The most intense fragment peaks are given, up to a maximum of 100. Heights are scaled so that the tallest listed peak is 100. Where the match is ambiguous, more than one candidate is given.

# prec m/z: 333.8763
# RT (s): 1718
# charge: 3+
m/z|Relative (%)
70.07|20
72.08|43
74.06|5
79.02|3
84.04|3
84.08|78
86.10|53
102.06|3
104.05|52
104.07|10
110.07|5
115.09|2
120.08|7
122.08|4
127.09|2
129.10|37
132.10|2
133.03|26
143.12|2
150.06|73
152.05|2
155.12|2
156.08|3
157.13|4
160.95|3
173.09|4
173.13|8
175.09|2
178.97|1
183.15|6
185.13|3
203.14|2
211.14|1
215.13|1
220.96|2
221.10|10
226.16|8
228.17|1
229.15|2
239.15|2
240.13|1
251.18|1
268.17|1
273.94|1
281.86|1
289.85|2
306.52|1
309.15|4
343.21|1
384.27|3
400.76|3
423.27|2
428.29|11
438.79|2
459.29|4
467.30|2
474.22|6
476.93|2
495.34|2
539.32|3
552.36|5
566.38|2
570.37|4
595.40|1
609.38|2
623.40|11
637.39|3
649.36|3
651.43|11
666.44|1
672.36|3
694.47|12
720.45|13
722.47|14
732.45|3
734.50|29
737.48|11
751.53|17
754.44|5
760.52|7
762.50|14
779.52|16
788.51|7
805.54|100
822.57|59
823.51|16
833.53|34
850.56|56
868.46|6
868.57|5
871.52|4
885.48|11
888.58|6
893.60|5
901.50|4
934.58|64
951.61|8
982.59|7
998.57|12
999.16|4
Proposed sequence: KVRKPGIAM
Confidence: 0.99
Modified residues: none
Monoisotopic mass: 998.6059 Da
Protein: Regulator of microtubule dynamics protein 2 (RMDN2, Q96LZ7)
Location: 29-37
Organism: Homo sapiens
Precursor neutral mass: 998.607 Da
Interpreted peaks: 70.07 immonium P, 72.08 immonium V, 84.08 immonium K-NH3, 86.10 immonium L/I, 104.05 immonium M, 150.06 y1, 211.14 b2-NH3, 221.10 y2, 228.17 b2, 268.17 int(PGI), 384.27 b3, 495.34 b4-NH3, 666.44 b6, 751.53 a7, 762.50 b7-NH3, 779.52 b7, 822.57 a8, 833.53 b8-NH3, 850.56 b8, 871.52 y8

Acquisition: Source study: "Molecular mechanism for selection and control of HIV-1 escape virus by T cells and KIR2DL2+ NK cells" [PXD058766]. Species listed for the study: Homo sapiens and Human immunodeficiency virus 1. Take into account that no protease digestion was applied to these peptides. MS/MS acquired on Q Exactive HF.